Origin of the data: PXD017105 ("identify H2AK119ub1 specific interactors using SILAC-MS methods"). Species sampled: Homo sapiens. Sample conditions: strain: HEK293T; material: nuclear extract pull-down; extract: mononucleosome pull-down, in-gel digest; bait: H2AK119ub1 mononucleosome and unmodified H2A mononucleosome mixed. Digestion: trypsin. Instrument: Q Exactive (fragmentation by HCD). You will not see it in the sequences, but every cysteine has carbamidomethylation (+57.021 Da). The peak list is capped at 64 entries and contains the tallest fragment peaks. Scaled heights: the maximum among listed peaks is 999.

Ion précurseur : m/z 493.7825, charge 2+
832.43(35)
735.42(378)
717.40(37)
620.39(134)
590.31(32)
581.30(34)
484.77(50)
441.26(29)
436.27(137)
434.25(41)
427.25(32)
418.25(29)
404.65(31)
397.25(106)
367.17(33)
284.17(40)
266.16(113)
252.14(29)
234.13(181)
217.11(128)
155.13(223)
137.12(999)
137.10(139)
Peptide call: DK(+8.01)DSK(+8.01)LEK(+8.01)
Chance of being right: 0.99
Other contenders: none
PTMs: a heavy SILAC label on K2, a heavy SILAC label on K5 and a heavy SILAC label on K8
Chemical formula: C22[13C]18H71N5[15N]6O16
Precursor error: -0.2 ppm
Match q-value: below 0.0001
Assigned peaks: 155.13 y1; 284.17 y2; 397.25 y3; 620.39 y5; 735.42 y6; 436.27 y7^2; 252.14 b2; 367.17 b3; 590.31 b5; 832.43 b7; 137.12 y1-H2O; 266.16 y2-H2O; 717.40 y6-H2O; 234.13 b2-H2O; 484.77 parent-H2O^2